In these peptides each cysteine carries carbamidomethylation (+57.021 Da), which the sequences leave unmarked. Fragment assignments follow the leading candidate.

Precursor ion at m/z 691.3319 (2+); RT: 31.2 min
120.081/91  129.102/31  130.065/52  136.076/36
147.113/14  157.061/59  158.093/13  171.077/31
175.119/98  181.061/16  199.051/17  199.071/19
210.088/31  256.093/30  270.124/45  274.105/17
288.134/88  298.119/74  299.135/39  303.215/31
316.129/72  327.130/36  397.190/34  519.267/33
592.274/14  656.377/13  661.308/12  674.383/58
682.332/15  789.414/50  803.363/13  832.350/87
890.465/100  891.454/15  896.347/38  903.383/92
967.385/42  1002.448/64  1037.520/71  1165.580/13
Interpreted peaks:
147.113 → y_1
303.215 → y_2
674.383 → y_5
789.414 → y_6
890.465 → y_7
1037.520 → y_8
519.267 → y_8^2
1165.580 → y_10
274.105 → b_3
129.102 → y_1-18
656.377 → y_5-18
199.071 → b_2-18
256.093 → b_3-18
327.130 → b_4-18
682.332 → precursor-18^2
120.081 → imm(F)
Peptide call: ESGAFTDELERK, probability 0.99
Chemical formula: C58H92N16O23
Explained intensity: 36%
Observed mass: 1380.649 Da
Order taken from the database: E1-S2, E8-E10

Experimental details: In terms of species, the sample is from Arabidopsis thaliana. Conditions of this sample: material: seedlings; time: 10 days growth; medium: liquid half-strength Murashige and Skoog with 1% sucrose; extract: microsomal fraction, anti-GFP immunoprecipitation. Proteins were subjected to digestion with trypsin. Recorded with HCD fragmentation (instrument: Q Exactive HF).